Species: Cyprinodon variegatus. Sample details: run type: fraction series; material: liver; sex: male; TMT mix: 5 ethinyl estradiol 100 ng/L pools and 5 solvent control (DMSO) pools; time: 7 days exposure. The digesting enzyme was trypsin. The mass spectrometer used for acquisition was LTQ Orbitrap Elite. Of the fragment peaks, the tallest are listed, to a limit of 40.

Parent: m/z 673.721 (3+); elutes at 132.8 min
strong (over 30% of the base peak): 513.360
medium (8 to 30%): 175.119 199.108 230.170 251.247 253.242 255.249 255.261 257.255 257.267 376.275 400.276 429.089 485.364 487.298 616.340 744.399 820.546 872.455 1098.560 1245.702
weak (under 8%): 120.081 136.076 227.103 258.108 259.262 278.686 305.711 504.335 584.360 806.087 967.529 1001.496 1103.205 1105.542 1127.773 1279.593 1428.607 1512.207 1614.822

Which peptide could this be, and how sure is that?
(+229.16)-LGLPPLTPEQQEALQR (99%)

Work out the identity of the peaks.
y1: 175.119
int(TP): 199.108
int(PE): 227.103
tag ion: 230.170
int(EQ): 258.108
b2: 400.276
a3: 485.364
y4: 487.298
b3: 513.360
y5: 616.340
y6: 744.399
b6: 820.546
y7: 872.455
y8: 1001.496
y9: 1098.560

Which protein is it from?
Poly-U binding splicing factor b (A0A3Q2GFX7), residues 11 to 26 (other genes whose proteins hold it: 1).